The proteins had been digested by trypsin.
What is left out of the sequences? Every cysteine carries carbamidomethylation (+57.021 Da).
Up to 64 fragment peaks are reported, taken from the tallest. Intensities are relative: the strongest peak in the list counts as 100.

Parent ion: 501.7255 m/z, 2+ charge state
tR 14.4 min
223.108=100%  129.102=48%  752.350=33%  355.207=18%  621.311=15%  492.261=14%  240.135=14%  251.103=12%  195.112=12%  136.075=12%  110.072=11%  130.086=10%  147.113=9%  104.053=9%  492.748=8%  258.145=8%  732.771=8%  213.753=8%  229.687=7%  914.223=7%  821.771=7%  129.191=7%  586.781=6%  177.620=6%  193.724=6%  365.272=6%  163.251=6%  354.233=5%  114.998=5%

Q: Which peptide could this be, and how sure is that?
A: SYMEHHAK
Certainty: 0.99

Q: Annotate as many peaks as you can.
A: Imm-M (104.053); Imm-H (110.072); y1-H2O+ (129.102); y1-NH3+ (130.086); Imm-Y (136.075); y1+ (147.113); a2+ (223.108); b2+ (251.103); y3+ (355.207); y4+ (492.261); y5+ (621.311); y6+ (752.350)

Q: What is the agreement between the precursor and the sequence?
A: The m/z should be 501.7267 in theory, so the error is -2.4 ppm.

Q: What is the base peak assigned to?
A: The peak at m/z 223.108 is the ion a2+, which here means the first 2 residues (SY), charge 1+, minus CO.